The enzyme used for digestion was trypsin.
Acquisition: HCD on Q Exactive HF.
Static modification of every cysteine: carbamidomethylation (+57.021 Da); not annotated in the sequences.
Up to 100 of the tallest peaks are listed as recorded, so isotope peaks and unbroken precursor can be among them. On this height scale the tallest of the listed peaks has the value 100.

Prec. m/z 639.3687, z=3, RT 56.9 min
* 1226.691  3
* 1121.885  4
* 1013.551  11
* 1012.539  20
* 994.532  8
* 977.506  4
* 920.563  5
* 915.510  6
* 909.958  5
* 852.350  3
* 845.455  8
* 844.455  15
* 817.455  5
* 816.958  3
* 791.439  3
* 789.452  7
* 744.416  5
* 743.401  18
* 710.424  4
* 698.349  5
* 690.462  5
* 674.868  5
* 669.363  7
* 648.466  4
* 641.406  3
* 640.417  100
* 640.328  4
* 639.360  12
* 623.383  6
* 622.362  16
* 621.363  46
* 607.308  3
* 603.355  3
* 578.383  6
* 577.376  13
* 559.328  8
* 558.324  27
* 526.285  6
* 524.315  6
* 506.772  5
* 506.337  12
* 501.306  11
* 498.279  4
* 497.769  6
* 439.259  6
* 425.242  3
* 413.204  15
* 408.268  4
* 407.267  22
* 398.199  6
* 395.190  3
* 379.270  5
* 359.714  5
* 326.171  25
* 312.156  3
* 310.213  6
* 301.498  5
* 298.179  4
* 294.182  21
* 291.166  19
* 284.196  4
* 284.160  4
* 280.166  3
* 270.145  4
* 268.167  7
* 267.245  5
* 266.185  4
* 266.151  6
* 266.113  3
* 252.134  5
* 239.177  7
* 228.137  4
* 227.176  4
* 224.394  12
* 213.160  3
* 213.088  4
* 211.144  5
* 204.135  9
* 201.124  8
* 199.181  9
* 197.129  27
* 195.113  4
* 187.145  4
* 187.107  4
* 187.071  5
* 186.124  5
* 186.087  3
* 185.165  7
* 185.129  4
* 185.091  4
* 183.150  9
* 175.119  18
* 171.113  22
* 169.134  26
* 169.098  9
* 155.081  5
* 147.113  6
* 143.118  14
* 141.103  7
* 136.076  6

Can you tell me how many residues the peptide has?
Peptide length = 20 residues.

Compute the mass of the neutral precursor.
1915.084 Da, the result of (m/z minus 1.00728) times 3.

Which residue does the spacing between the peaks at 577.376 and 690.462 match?
The distance between the peaks is 113.086, which fits the residue mass of leucine or isoleucine (L/I), 113.084.

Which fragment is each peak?
147.113 y1 +K; 204.135 y2 +G; 291.166 y3 +S; 501.306 y5 +PL; 558.324 y6 +G; 743.401 y8 +GQ; 844.455 y9 +T; 1012.539 y11 +PA; 506.772 y11^2; 816.958 y17^2; 171.113 b2 +VA; 284.196 b3 +I; 577.376 b6 +PPV; 690.462 b7 +I; 186.124 y2-18; 187.107 y2-17; 669.363 y7-17; 994.532 y11-18; 497.769 y11-18^2; 266.185 b3-18; 143.118 a2; 252.134 int(PAT-18); 268.167 int(GPL); 270.145 int(PAT); 280.166 int(PLS-18); 294.182 int(PPV); 298.179 int(PLS); 310.213 int(PVI); 312.156 int(VDP); 407.267 int(IPPV); 425.242 int(IVDP); 506.337 int(PPVIV); 621.363 int(PPVIVD); 408.268 int(IPPV)+i; 559.328 y6+i; 578.383 b6+i; 622.362 int(PPVIVD)+i; 817.455 y17^2+i; 845.455 y9+i; 1013.551 y11+i

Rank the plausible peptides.
1. VAIPPVIVDPATGQGPLSGK 99%